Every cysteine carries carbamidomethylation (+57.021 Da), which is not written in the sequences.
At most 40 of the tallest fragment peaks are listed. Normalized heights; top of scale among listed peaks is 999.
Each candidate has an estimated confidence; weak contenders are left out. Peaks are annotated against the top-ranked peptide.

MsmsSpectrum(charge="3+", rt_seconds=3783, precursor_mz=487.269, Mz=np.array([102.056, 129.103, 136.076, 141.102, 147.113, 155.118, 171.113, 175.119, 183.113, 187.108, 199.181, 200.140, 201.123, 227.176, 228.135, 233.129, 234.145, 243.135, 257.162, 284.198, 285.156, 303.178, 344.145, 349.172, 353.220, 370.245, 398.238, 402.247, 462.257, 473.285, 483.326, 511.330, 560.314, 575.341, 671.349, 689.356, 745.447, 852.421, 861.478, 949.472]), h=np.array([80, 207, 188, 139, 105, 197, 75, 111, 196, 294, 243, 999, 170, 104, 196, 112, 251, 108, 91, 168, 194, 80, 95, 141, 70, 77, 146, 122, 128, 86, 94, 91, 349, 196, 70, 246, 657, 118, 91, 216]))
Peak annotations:
mz,ion
102.06,imm(E)
136.08,imm(Y)
175.12,y1
199.18,a2
227.18,b2
228.14,int(LGG)
284.20,b3
285.16,int(LGGG)
303.18,y2
370.25,a5
398.24,b5
402.25,y3
473.29,y4
483.33,a6
511.33,b6
560.31,y5
671.35,y6-H2O
689.36,y6
852.42,y7
949.47,y8
Best hit: ILGGGLPYESAVQR
Probability: 99%
Alternatives: n/a
Modifications: none | Theoretical neutral mass: 1458.7831 Da | Backbone bonds with an ion: 11 of 13 | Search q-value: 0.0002 | Protein match: Hydrolase, NUDIX family (CD630_07900, Q189Y6) | Residues: 34-47 | Organism: Clostridioides difficile | Order not shown by the fragments: none

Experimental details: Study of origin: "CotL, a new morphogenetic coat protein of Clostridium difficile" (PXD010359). The sample was prepared from Clostridioides difficile 630. The sample: strain: 630; material: spores; extract: total spore proteins, urea 8 M. Protease for the digest: trypsin. Measured on Q Exactive HF (HCD).